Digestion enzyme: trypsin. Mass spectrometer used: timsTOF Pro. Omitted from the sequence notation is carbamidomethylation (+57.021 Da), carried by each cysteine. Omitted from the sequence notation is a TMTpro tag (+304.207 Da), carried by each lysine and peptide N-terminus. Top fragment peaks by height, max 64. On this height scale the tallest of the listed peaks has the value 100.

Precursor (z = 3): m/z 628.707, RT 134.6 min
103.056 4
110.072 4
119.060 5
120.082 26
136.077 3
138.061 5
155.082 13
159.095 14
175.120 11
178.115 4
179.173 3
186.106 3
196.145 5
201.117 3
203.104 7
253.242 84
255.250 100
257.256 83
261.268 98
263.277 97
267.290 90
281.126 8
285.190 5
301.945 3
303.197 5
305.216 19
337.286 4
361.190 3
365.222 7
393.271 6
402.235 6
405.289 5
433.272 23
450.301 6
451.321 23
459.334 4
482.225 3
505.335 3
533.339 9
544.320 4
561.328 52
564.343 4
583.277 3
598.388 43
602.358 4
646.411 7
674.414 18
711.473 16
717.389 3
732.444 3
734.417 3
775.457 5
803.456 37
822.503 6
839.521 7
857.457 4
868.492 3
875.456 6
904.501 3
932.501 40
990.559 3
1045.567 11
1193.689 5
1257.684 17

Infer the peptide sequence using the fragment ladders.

The neutral mass of the precursor (m/z 628.707, 3+) is 1883.099 Da.

The y ladder begins at 19.018 (water plus a proton) and is read from the C-terminus:
y1 451.321: +432.303 = K(+304.21)
y2 598.388: +147.067 = F
y3 711.473: +113.085 = L/I
y4 839.521: +128.048 = Q
Whole peptide (MH+) minus the last y ion: 1044.59 = a gap, left open

The b-ion series, read from the N-terminus, with a start of 1.007 (one proton):
b1 433.272: +432.265 = Q with the terminal +304.21
b2 561.328: +128.056 = Q
b3 674.414: +113.086 = L/I
b4 803.456: +129.042 = E
b5 932.501: +129.045 = E
b6 1045.567: +113.066 = L/I

Matched to QQLEELQLFK, 1883.101 Da calc. The masses do not tell L from I, so that choice is not read from the ladders.

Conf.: 99%
Labelled peaks:
imm. F 120.08
whole tag 305.22
b1 433.27
y1 451.32
a2 533.34
b2 561.33
y2 598.39
a3 646.41
b3 674.41
y3 711.47
a4 775.46
b4 803.46
y4-NH3 822.50
y4 839.52
a5 904.50
b5 932.50
b6 1045.57
y7-NH3 1193.69